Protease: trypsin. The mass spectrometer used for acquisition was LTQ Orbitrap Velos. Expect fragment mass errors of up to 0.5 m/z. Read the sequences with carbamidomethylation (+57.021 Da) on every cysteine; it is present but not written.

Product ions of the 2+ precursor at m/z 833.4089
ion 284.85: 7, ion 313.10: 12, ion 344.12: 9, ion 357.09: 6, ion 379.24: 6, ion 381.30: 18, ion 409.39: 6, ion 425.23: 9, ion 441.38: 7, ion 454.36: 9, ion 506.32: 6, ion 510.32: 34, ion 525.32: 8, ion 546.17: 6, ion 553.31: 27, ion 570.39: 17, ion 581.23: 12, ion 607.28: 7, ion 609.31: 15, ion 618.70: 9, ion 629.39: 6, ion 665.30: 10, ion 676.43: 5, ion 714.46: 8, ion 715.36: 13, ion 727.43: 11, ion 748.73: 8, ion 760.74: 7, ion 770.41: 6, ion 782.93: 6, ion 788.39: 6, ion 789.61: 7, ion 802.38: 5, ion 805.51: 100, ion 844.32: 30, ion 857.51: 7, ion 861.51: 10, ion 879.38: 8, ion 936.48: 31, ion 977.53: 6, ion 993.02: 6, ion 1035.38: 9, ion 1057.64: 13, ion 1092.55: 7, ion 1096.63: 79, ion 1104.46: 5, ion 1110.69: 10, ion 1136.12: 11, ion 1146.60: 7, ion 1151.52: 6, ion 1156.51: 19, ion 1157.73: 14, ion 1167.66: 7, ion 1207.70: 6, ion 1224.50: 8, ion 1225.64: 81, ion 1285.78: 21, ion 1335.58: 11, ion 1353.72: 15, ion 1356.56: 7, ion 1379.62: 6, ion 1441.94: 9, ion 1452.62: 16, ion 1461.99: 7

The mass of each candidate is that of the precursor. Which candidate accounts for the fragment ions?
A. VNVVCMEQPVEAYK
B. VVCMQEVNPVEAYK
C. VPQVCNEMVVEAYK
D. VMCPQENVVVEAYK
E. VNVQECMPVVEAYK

(E)
Matching b and y ions: 10 for A, 8 for B, 7 for C, 8 for D and 17 for E.

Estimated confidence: 99%
Peak annotations: b(3) = 313.10, y(3) = 381.30, b(4) = 441.38, y(4) = 510.32, b(5)-NH3 = 553.31, b(5) = 570.39, y(5) = 609.31, y(7)-NH3 = 788.39, y(7) = 805.51, b(7)-NH3 = 844.32, b(7) = 861.51, y(8) = 936.48, b(9) = 1057.64, y(9) = 1096.63, b(10) = 1156.51, y(10)-H2O = 1207.70, y(10) = 1225.64, b(11) = 1285.78, y(11)-H2O = 1335.58, y(11) = 1353.72, b(12) = 1356.56, y(12) = 1452.62